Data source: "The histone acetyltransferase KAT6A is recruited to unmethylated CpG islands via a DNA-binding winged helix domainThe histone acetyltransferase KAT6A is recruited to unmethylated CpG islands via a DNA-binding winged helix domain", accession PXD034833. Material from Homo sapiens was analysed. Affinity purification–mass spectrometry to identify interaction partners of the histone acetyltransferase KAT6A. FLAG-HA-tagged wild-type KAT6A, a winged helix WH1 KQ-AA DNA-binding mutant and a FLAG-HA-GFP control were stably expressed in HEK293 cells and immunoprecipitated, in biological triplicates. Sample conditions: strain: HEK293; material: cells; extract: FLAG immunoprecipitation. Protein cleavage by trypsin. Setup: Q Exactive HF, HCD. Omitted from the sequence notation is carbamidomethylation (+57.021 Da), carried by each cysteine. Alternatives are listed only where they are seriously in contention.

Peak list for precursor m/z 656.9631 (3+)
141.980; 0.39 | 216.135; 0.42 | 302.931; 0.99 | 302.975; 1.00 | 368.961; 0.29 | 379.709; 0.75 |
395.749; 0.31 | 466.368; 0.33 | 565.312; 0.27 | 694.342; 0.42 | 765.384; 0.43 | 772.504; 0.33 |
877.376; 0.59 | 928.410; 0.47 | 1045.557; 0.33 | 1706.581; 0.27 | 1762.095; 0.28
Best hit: SKNEEKEEDDAENYRL (confidence 90%)
Modifications: none
Formula: C80H125N23O35
Explained intensity: 27%
Protein's organism: Homo sapiens
Assignments:
216.135  b2
565.312  y4
694.342  y5
765.384  y6
877.376  y14^2